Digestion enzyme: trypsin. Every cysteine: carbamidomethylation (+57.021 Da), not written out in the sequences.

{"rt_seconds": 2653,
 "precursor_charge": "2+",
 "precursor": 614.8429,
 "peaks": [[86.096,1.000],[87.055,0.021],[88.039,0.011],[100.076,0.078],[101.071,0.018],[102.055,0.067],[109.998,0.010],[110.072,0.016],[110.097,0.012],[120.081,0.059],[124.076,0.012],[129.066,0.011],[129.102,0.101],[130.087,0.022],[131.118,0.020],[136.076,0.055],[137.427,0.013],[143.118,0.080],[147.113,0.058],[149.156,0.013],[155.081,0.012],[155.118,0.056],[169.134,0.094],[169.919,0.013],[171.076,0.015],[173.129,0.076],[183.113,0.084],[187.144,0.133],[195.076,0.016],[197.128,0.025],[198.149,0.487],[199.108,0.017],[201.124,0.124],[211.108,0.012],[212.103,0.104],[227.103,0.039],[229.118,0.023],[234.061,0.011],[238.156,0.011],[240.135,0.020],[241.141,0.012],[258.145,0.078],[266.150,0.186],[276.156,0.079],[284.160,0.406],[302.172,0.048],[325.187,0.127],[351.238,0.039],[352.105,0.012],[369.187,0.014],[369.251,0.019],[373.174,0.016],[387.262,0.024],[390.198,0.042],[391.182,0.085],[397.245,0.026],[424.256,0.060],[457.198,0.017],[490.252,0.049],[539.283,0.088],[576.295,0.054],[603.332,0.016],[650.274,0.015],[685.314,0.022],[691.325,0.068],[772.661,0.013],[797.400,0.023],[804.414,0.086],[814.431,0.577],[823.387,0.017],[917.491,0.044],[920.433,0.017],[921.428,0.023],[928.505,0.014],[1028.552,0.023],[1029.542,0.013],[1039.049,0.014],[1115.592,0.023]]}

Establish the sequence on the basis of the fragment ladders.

With m/z 614.8429 and charge 2+, the precursor has a neutral mass of 1227.671 Da.

y ladder, read from the C-terminal end, beginning with water plus a proton (19.018):
y1 147.113: +128.095 = K
y2 276.156: +129.043 = E
y3 391.182: +115.026 = D
y4 490.252: +99.070 = V
y5 603.332: +113.080 = L/I
y7 814.431: +211.099 = a gap that could be N + P
y9 1028.552: +214.121 = a gap that could be L/I + T
y10 1115.592: +87.040 = S
From: last y ion; to: whole peptide (MH+); difference: 113.09 = L/I

Starting from a proton (1.007), the b series reads from the N-terminus:
b2 201.124: +200.117 = a gap that could be L/I + S, or T + V
b3 302.172: +101.048 = T

Between the cleavages of b 302.172 and y 814.431, by the precursor mass: 113.08 = L/I

These steps get as far as LSTL<211.099>LVDEK, leaving the gaps open. L = Leu or Ile.

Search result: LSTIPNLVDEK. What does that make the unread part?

PN accounts for the 211.099 gap (calc. 211.096).
The whole peptide comes to 1227.671 Da, against 1227.671 measured.

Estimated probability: 99%
Peaks accounted for:
* 86.096 = L/I immonium
* 87.055 = N immonium
* 88.039 = D immonium
* 102.055 = E immonium
* 129.102 = y1-H2O
* 130.087 = y1-NH3
* 147.113 = y1
* 173.129 = a2
* 183.113 = b2-H2O
* 201.124 = b2
* 212.103 = internal PN
* 258.145 = y2-H2O
* 276.156 = y2
* 284.160 = b3-H2O
* 302.172 = b3
* 325.187 = internal IPN
* 373.174 = y3-H2O
* 391.182 = y3
* 397.245 = b4-H2O
* 424.256 = internal PNLV
* 490.252 = y4
* 539.283 = internal PNLVD
* 603.332 = y5
* 797.400 = y7-NH3
* 814.431 = y7
* 1028.552 = y9
* 1115.592 = y10